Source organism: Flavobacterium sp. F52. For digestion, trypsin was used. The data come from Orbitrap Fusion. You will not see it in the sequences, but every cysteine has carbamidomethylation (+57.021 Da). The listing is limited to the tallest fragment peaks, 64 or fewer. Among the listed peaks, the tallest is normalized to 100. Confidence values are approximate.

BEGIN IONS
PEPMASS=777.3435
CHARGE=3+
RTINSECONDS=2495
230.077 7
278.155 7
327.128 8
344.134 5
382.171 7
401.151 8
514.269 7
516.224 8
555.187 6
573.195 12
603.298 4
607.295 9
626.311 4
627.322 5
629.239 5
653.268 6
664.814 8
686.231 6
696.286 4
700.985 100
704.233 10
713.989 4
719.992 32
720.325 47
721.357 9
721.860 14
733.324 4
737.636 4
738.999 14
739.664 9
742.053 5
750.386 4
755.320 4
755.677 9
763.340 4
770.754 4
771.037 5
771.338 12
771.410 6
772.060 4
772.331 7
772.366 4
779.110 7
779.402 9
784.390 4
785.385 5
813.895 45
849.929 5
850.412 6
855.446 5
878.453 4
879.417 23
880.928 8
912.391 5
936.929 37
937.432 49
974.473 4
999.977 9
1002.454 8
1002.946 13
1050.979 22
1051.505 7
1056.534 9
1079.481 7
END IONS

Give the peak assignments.
y2 +MK: 278.155
y8++: 514.269
y10++ +AD: 607.295
y11++ +D: 664.814
y12++ +I: 721.357
y13++ +Q: 785.385
y14++ +G: 813.895
y15++ +M: 879.417
y16++ +D: 936.929
y17++ +M: 1002.454
y18++ +P: 1050.979
y18+++: 700.985
y19++ +G: 1079.481
y19+++: 719.992
y20+++ +G: 738.999
b3 +DGG: 230.077
b4 +P: 327.128
b6 +MD: 573.195
b7 +M: 704.233
y6-H2O: 750.386
b6-H2O: 555.187
b7-H2O: 686.231
p-H2O+++: 771.338
int. GPMD: 401.151
y19+++ iso1: 720.325
y12++ iso1: 721.860
y16++ iso1: 937.432

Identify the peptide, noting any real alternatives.
DGGPMDMGQIDADKMYDIVMK
Probability correct: 99%